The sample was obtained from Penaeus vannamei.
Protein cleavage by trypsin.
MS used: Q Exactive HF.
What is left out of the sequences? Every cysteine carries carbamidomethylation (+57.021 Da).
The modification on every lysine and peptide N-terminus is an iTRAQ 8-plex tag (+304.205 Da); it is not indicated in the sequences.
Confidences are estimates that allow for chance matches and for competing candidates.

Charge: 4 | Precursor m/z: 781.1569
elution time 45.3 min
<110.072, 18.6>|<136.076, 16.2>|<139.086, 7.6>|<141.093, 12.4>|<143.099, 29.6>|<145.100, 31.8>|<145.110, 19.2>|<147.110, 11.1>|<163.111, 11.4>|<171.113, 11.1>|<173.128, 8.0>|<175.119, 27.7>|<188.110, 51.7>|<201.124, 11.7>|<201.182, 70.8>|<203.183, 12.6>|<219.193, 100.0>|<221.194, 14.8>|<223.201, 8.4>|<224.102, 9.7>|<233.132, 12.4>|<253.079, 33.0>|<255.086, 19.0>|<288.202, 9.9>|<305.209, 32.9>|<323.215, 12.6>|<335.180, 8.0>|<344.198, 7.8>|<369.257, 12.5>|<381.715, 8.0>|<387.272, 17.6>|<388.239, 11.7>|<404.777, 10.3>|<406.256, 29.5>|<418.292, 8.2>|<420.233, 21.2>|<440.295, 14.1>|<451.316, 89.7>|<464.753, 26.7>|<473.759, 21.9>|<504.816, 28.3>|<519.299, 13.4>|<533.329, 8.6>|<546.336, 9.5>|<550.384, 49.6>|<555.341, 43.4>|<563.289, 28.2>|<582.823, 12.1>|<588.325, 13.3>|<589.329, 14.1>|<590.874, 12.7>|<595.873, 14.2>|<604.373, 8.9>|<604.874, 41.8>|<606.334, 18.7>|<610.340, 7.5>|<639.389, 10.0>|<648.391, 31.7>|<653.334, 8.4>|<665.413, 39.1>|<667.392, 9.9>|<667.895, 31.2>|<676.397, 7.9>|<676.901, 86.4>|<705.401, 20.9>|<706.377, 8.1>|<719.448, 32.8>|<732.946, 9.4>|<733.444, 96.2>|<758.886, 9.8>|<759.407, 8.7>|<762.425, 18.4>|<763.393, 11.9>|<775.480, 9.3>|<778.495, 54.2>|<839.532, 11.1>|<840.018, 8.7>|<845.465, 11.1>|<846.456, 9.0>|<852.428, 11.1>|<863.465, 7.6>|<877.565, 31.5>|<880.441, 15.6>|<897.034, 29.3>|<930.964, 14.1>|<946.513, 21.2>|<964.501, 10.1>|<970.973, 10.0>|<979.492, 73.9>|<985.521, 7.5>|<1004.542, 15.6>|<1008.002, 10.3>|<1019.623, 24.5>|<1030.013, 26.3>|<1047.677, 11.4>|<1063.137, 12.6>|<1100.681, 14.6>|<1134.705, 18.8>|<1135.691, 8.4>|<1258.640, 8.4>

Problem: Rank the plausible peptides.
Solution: DVSVGTTVTPTGWGRPSDSASGISDVLR, 0.99

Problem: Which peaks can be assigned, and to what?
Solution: 175.12 [y1], 288.20 [y2], 305.21 [tag ion], 387.27 [y3], 420.23 [b1], 519.30 [b2], 588.33 [b3-H2O], 589.33 [y5], 606.33 [b3], 653.33 [y19+++], 705.40 [b4], 758.89 [y15++], 762.43 [b5], 845.47 [b6-H2O], 846.46 [y8], 863.47 [b6], 880.44 [y17++], 930.96 [y18++], 946.51 [b7-H2O], 970.97 [y19-NH3++], 979.49 [y19++], 1004.54 [y10], 1030.01 [y20++], 1258.64 [y25++]